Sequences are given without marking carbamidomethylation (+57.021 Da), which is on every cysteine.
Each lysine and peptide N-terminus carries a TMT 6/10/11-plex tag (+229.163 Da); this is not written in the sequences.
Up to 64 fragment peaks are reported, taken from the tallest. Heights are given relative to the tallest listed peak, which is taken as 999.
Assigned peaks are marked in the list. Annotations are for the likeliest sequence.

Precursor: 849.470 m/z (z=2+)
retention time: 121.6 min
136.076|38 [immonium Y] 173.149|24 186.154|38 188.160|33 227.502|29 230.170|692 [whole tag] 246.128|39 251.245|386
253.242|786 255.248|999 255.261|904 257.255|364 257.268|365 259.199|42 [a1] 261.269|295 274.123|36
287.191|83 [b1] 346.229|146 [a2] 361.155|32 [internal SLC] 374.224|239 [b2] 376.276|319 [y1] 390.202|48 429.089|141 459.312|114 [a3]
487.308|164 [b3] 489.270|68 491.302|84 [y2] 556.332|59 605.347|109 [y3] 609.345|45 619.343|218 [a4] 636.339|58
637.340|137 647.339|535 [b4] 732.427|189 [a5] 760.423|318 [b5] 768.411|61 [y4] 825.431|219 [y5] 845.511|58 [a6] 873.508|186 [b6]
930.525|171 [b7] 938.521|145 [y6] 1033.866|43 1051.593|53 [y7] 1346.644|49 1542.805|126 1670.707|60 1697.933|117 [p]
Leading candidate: GSLCLLGYNDK
ID confidence: 99%
Could also be: none in contention
Mods: only the fixed ones
Share of listed intensity explained: 46%
Backbone bonds with an ion: 10 of 10
From protein: FinTRIM family, member 82 (A0A3Q2D7F3)
Residues: 483-493
Neutral mass: 1696.925 Da
Order not fixed by the main ion series: none

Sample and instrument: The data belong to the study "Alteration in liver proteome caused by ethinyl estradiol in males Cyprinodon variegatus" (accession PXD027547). Sample from Cyprinodon variegatus. The proteins were cleaved with trypsin. The mass spectrometer was LTQ Orbitrap Elite.